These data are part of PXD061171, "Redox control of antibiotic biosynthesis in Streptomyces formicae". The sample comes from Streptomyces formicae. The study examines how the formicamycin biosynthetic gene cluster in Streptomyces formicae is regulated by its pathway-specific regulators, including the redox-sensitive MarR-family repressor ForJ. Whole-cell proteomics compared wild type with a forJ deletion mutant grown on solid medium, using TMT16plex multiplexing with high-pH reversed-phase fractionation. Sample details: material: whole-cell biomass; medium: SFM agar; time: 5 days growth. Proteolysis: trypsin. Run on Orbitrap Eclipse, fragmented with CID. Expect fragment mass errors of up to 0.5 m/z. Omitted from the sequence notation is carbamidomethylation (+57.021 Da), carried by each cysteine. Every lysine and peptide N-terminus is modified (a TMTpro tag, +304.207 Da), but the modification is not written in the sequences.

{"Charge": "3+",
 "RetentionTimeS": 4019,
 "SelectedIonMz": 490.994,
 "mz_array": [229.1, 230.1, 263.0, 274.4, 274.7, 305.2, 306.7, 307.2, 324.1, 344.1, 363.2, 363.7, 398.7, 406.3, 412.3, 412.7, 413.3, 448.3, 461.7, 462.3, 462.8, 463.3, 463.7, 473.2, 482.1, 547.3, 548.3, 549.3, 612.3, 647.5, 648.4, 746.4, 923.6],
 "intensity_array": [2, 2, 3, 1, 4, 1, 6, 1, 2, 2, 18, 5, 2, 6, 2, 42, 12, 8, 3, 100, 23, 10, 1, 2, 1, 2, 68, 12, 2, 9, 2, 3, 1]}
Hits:
1) GIHLVVPK - 99%
Molecular formula: C57[13C]14H121N13[15N]4O15; Calculated mass: 1469.9579 Da; Matched intensity: 74%; Cleavages seen: 4 of 7
Annotated peaks: y2(2+) = 274.7, b3(2+) = 306.7, y3(2+) = 324.1, b4(2+) = 363.2, b5(2+) = 412.7, b6(2+) = 462.3, y2 = 548.3, y2+i = 549.3, y3 = 647.5, y3+i = 648.4, y4 = 746.4, b6 = 923.6